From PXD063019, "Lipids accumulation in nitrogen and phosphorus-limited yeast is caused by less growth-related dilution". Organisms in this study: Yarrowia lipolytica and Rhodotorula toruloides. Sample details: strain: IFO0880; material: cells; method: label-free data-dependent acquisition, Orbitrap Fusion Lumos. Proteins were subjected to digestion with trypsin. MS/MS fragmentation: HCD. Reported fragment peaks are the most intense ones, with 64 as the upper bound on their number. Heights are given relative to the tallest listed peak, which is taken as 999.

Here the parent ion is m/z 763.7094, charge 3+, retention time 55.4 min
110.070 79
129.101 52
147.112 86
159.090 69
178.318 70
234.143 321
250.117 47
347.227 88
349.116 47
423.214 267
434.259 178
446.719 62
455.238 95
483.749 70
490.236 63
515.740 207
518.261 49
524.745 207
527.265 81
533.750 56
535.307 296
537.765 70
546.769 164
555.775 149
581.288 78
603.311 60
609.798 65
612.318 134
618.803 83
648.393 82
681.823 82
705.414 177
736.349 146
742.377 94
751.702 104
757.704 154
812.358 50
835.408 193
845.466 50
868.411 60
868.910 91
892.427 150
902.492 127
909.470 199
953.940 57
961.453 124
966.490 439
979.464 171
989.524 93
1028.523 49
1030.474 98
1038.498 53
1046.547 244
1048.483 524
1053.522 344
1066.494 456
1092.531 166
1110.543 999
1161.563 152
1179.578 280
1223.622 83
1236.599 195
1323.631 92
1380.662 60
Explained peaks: 147.112 y1, 234.143 y2, 347.227 y3, 434.259 y4, 535.307 y5, 648.393 y6, 705.414 y7, 909.470 y9, 455.238 y9^2+, 966.490 y10, 483.749 y10^2+, 1053.522 y11, 527.265 y11^2+, 1110.543 y12, 555.775 y12^2+, 1223.622 y13, 612.318 y13^2+, 423.214 b3, 835.408 b7, 892.427 b8, 446.719 b8^2+, 979.464 b9, 490.236 b9^2+, 1066.494 b10, 533.750 b10^2+, 1179.578 b11, 1236.599 b12, 618.803 b12^2+, 1323.631 b13, 1380.662 b14, 129.101 y1-18, 845.466 y9-64, 902.492 y10-64, 989.524 y11-64, 518.261 y11-18^2+, 1046.547 y12-64, 1092.531 y12-18, 546.769 y12-18^2+, 603.311 y13-18^2+, 961.453 b9-18, 1048.483 b10-18, 524.745 b10-18^2+, 1161.563 b11-18, 581.288 b11-18^2+, 609.798 b12-18^2+, 681.823 b14-18^2+, 812.358 b17-18^2+, 868.910 b18-18^2+, 1038.498 a10, 742.377 precursor-64^3+, 757.704 precursor-18^3+, 349.116 int(GSGM[+15.9949]), 110.070 imm. H, 159.090 imm. W
Proposed peptide: WVHPSEVGSSLGSGM[+15.9949]GGITSISK
Estimated probability: 98%
Not ruled out: none
Modified residues: oxidation on M15
Precursor mass error: -1.9 ppm
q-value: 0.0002